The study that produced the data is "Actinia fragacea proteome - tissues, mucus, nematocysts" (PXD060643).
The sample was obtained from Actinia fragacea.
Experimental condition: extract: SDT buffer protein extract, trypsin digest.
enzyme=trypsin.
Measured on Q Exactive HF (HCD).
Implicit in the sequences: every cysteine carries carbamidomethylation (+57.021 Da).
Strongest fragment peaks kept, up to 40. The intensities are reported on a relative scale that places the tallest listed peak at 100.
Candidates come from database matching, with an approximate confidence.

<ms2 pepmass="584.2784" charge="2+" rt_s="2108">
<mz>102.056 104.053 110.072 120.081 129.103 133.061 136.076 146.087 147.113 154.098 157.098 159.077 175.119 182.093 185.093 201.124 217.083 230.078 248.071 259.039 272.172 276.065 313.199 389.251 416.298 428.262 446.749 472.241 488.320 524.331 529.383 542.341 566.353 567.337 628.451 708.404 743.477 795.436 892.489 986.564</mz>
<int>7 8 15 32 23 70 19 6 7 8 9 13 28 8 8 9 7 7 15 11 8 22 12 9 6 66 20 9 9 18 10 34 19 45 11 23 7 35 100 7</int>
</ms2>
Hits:
1) DCPSGYVTLR [99%]
Modifications: only the fixed ones
Theoretical neutral mass: 1166.5390 Da
Share of listed intensity explained: 36%
Backbone bonds with an ion: 6 of 9
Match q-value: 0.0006
Source protein: UPF0577 protein KIAA1324-like (LOC116295656, A0A6P8HVN7)
Protein positions: 408-417
Precursor neutral mass: 1166.542 Da
Order not fixed by the main ion series: D1-C2, G5-Y6, T8-L9
Fragment annotation: 175.119 = y1 | 389.251 = y3 | 488.320 = y4 | 708.404 = y6 | 795.436 = y7 | 892.489 = y8 | 446.749 = y8++ | 276.065 = b2 | 248.071 = a2 | 136.076 = imm Y